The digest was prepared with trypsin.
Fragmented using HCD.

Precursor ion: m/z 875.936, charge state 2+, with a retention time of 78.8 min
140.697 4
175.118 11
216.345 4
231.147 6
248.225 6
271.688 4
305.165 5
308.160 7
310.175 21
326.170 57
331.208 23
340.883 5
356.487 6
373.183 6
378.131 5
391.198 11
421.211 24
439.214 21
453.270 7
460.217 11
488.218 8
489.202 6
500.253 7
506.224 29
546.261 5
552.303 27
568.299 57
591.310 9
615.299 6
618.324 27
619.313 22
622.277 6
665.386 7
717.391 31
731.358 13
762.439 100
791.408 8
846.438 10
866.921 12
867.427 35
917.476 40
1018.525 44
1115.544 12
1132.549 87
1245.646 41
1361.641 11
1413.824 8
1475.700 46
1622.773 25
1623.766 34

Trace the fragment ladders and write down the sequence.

The precursor m/z of 875.936 at charge 2+ translates to a neutral mass of 1749.857 Da.

y series, C-terminal end first, starting from the mass of water plus a proton (19.018):
y1 175.118: +156.100 = R
y? 331.208: +156.090 = a gap consistent with R, or G + V
y? 618.324: +287.116 = a gap consistent with T + W
y? 717.391: +99.067 = V
y? 846.438: +129.047 = E
y? 917.476: +71.038 = A
y? 1018.525: +101.049 = T
y? 1132.549: +114.024 = N
y? 1245.646: +113.097 = L/I
y? 1475.700: +230.054 = tentatively D + D
y? 1622.773: +147.073 = F
The gap from the last y ion to the whole peptide (MH+) is 128.09, which corresponds to K

b series, reading in from the N-terminus, initial value a proton (1.007):
b? 391.198: +390.191 = an unresolved gap
b? 506.224: +115.026 = D
b? 619.313: +113.089 = L/I

The complement of y 1475.700 lies 115.03 from b 391.198: D

Partial sequence: KFDDLNTAEV[287.116][156.090]R. Each L may be isoleucine.

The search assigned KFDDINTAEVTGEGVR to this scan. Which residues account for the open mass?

287.116 Da is TGE, whose residues add up to 287.112.
156.090 Da is GV, whose residues add up to 156.090.
Peptide mass: 1749.853 Da (calculated).

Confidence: 99%
Interpreted peaks:
- 175.118: y1
- 331.208: y3
- 373.183: b3-H2O
- 378.131: int(FDD)
- 391.198: b3
- 488.218: b4-H2O
- 489.202: b4-NH3
- 500.253: y5-NH3
- 506.224: b4
- 618.324: y6
- 619.313: b5
- 717.391: y7
- 846.438: y8
- 866.921: p-H2O²⁺
- 867.427: p-NH3²⁺
- 917.476: y9
- 1018.525: y10
- 1115.544: b10-H2O
- 1132.549: y11
- 1245.646: y12
- 1475.700: y14
- 1622.773: y15
- 1623.766: y15+i